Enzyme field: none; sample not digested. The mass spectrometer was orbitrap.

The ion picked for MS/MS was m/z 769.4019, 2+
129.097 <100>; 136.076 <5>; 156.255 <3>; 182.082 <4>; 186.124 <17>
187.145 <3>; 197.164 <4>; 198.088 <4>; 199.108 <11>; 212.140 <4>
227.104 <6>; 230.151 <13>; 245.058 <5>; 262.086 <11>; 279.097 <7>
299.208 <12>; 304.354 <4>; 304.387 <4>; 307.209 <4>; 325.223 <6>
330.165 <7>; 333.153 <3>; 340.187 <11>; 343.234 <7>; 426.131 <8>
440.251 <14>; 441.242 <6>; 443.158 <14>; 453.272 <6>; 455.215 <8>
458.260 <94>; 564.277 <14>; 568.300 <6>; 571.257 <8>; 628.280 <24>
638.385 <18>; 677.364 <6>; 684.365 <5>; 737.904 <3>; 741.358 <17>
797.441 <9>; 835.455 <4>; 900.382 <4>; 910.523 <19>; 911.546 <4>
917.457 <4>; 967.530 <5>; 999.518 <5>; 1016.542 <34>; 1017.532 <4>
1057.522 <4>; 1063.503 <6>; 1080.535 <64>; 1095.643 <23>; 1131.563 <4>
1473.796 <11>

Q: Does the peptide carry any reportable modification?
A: Yes. Modification(s): oxidation on M11.

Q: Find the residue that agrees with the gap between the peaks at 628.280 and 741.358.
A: It works out to 113.078, which fits leucine or isoleucine (L/I) (residue mass 113.084).

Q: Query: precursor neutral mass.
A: 1536.789 Da [(m/z − 1.00728) × 2].

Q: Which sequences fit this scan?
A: {"KTIDPELLGKM[+15.9949]NY": "99%"}

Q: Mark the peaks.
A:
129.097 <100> [n/a]; 136.076 <5> [immonium Y]; 156.255 <3> [n/a]; 182.082 <4> [y1]; 186.124 <17> [internal GK]
187.145 <3> [n/a]; 197.164 <4> [n/a]; 198.088 <4> [n/a]; 199.108 <11> [internal PE-CO]; 212.140 <4> [b2-H2O]
227.104 <6> [internal PE]; 230.151 <13> [b2]; 245.058 <5> [n/a]; 262.086 <11> [internal M[+15.9949]N]; 279.097 <7> [y2-NH3]
299.208 <12> [internal LGK]; 304.354 <4> [n/a]; 304.387 <4> [n/a]; 307.209 <4> [n/a]; 325.223 <6> [b3-H2O]
330.165 <7> [internal TID]; 333.153 <3> [n/a]; 340.187 <11> [internal PEL]; 343.234 <7> [b3]; 426.131 <8> [y3-NH3]
440.251 <14> [b4-H2O]; 441.242 <6> [b4-NH3]; 443.158 <14> [y3]; 453.272 <6> [internal PELL]; 455.215 <8> [internal IDPE]
458.260 <94> [b4]; 564.277 <14> [y5-CH4SO]; 568.300 <6> [n/a]; 571.257 <8> [y4]; 628.280 <24> [y5]
638.385 <18> [internal PELLGK]; 677.364 <6> [y6-CH4SO]; 684.365 <5> [b6]; 737.904 <3> [n/a]; 741.358 <17> [y6]
797.441 <9> [b7]; 835.455 <4> [n/a]; 900.382 <4> [n/a]; 910.523 <19> [b8]; 911.546 <4> [n/a]
917.457 <4> [n/a]; 967.530 <5> [n/a]; 999.518 <5> [n/a]; 1016.542 <34> [y9-CH4SO]; 1017.532 <4> [n/a]
1057.522 <4> [n/a]; 1063.503 <6> [y9-NH3]; 1080.535 <64> [y9]; 1095.643 <23> [b10]; 1131.563 <4> [y10-CH4SO]
1473.796 <11> [n/a]

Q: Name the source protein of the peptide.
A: N-acetylglucosamine-6-sulfatase (GNS, P15586), residues 493 to 505.

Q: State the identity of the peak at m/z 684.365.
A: m/z 684.365 = b6; the first 6 residues (KTIDPE), charge 1+.